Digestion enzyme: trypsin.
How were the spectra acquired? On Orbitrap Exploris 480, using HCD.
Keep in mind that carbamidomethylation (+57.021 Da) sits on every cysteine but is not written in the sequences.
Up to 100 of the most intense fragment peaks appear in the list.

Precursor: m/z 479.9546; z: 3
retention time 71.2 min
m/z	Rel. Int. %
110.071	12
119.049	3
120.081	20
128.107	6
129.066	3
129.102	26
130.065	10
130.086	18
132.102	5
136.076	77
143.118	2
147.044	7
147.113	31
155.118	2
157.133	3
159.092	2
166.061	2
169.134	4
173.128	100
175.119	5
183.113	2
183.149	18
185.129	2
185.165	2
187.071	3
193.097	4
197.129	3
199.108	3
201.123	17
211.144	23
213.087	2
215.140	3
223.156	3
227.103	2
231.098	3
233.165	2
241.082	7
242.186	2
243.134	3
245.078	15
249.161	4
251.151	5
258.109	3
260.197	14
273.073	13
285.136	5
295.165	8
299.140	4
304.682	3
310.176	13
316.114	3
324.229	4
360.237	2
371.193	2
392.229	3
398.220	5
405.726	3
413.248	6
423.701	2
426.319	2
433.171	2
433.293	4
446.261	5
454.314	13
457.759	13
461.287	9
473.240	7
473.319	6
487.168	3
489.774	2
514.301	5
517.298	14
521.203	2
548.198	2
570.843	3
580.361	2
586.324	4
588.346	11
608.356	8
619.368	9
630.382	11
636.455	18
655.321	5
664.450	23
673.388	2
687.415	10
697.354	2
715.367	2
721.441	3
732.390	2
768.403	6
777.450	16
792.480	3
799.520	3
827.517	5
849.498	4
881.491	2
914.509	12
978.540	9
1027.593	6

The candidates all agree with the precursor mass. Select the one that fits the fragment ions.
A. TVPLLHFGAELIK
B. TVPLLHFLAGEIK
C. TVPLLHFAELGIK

B
Matched ions (b and y): 11 for A, 13 for B and 11 for C.

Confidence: 0.99
Identified fragments: a2 173.128, y1 147.113, y1-H2O 129.102, imm(F) 120.081, y1-NH3 130.086, b2 201.123, y7 777.450, y2 260.197, y5 517.298, y8²⁺ 457.759, y8 914.509, imm(H) 110.071, y6 630.382, y11²⁺ 619.368, int. PLLH 461.287, int. PLLHF 608.356, y9 1027.593, y11³⁺ 413.248, y9²⁺ 514.301, y4 446.261, int. LHF 398.220, int. PLL 324.229, int. PLLHFL 721.441, y10²⁺ 570.843, int. AGE 258.109, b2-H2O 183.113, int. LAGE 371.193, y2-H2O 242.186